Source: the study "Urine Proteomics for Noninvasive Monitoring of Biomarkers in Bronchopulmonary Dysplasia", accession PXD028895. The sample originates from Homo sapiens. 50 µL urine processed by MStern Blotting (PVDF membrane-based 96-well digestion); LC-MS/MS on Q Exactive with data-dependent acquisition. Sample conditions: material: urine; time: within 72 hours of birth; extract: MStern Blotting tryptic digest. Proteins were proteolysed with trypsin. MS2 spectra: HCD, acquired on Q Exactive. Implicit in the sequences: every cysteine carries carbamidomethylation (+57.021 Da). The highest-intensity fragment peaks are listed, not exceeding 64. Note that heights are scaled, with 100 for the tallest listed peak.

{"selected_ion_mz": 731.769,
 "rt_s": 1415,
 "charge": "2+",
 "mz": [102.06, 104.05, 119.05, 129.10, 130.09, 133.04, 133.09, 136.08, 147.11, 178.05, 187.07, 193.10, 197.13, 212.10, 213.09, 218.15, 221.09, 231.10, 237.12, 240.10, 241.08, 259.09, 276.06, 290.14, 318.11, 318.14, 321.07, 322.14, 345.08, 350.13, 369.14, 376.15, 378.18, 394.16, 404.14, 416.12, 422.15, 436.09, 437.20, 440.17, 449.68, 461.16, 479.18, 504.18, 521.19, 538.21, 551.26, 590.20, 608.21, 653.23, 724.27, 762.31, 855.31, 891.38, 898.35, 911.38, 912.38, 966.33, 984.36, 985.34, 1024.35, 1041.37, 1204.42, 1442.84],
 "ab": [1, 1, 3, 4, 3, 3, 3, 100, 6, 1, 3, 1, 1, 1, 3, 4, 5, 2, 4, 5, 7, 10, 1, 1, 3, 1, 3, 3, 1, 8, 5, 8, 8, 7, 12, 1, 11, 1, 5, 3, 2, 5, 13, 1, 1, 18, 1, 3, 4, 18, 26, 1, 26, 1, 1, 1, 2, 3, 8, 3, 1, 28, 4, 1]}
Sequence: [Formyl]-ETYGEMADCCAK
Certainty: fair, 70%
Also possible: ET[Formyl]YGEMADCCAK (speculative, 20%)
From protein: Albumin (ALB, P02768); Position in protein: 106-117; Taxon: Homo sapiens; Precursor neutral mass: 1461.523 Da
Assigned peaks (top candidate): 147.11 y1 +K | 218.15 y2 +A | 378.18 y3 +C | 538.21 y4 +C | 653.23 y5 +D | 724.27 y6 +A | 855.31 y7 +M | 984.36 y8 +E | 1041.37 y9 +G | 521.19 y9^2 | 259.09 b2 +[Formyl]-ET | 422.15 b3 +Y | 479.18 b4 +G | 608.21 b5 +E | 129.10 y1-H2O | 130.09 y1-NH3 | 1024.35 y9-NH3 | 241.08 b2-H2O | 404.14 b3-H2O | 461.16 b4-H2O | 590.20 b5-H2O | 231.10 a2 | 394.16 a3 | 187.07 int GE | 193.10 int YG-CO | 221.09 int YG | 276.06 int DC | 318.11 int GEM | 321.07 int CC | 322.14 int TYG | 350.13 int YGE | 436.09 int DCC | 102.06 imm(E) | 104.05 imm(M) | 133.04 imm(C(cam)) | 136.08 imm(Y)